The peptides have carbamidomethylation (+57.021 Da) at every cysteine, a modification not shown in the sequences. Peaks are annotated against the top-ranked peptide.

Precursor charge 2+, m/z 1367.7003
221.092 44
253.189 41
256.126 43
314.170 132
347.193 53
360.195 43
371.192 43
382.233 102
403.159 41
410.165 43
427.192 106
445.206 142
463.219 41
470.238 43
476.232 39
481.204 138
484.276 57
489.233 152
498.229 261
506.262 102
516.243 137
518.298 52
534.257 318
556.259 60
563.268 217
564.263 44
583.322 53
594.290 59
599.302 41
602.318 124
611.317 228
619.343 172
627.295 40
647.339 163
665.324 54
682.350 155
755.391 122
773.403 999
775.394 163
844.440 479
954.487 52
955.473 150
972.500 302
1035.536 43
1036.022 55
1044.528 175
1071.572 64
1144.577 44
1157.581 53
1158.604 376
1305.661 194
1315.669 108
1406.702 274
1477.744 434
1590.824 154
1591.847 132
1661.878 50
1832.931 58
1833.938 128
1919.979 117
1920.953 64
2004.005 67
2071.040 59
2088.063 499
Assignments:
y3 +EAK 347.19
y4 +E 476.23
y5 +S 563.27
y7 +PI 773.40
y8 +A 844.44
y9 +Q 972.50
y10 +V 1071.57
y11 +S 1158.60
y12 +F 1305.66
y13 +T 1406.70
y14 +A 1477.74
y15 +I 1590.82
y16 +A 1661.88
y18 +GN 1832.93
y19 +S 1919.98
y21 +PA 2088.06
y21 2+ 1044.53
b3 +ALE 314.17
b5 +YG 534.26
b6 +L 647.34
b12 1144.58
y7-H2O 755.39
y9-H2O 954.49
y9-NH3 955.47
y21-NH3 2071.04
y21-H2O 2+ 1035.54
y21-NH3 2+ 1036.02
b5-H2O 516.24
a5 506.26
a6 619.34
int YG 221.09
int PASGN 427.19
int LEYG 463.22
int PASGNA 498.23
int PISEE 556.26
int PISEEA 627.30
Top candidate: ALEYGLPASGNAIATFSVQAPISEEAK
Confidence: 98%
Runners-up: n/a
PTMs: none
Error: -0.0 ppm
Bonds covered: 18 of 26
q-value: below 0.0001
Protein match: Heat shock protein Hsp70 (HSP70F, B7GE61)
Residues: 499-525
Organism: Phaeodactylum tricornutum
Measured neutral mass: 2733.386 Da

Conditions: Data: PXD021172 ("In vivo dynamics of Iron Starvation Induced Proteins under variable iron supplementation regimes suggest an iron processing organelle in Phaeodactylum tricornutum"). Source organism: Phaeodactylum tricornutum. Experimental condition: material: cells. Proteins were digested with trypsin. The instrument used was Q Exactive Plus.